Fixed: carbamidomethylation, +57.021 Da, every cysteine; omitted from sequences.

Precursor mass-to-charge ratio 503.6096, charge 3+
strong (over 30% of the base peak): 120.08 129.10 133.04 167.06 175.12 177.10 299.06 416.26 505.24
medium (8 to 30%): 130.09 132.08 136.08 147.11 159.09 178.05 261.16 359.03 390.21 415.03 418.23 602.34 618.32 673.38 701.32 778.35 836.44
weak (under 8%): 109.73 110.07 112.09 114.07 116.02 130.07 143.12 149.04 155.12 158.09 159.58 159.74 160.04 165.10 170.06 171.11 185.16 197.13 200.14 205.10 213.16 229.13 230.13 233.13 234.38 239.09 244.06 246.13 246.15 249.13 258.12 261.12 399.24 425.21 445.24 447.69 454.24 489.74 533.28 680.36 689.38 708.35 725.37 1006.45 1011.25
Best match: FGERAFKAWAVAR
Probability correct: 0.99
Elemental formula: C71H105N21O16
Monoisotopic mass: 1507.8048 Da
Error: +1.4 ppm
Share of listed intensity explained: 35%
Backbone bonds with an ion: 7 of 12
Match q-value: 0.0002
Species: Homo sapiens
Neutral mass: 1507.807 Da
Stretches of unproven order: F1-G2, E3-F6, A10-V11
Peak labels:
  112.09 R-NH3 immonium
  120.08 F immonium
  158.09 y1-NH3
  159.09 W immonium
  175.12 y1
  177.10 a2
  205.10 b2
  229.13 y2-NH3
  246.15 y2
  399.24 y4-NH3
  416.26 y4
  445.24 b8-H2O++
  454.24 b8++
  533.28 FKAW internal
  602.34 y5
  673.38 y6
  708.35 b6
  836.44 b7

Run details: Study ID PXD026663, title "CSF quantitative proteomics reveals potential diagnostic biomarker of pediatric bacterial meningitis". The sample was sourced from Homo sapiens. Recorded for this sample: material: cerebrospinal fluid. Digested with trypsin. Acquired on Q Exactive. Processing: isotope clusters collapsed and converted to charge 1; other peaks left as measured.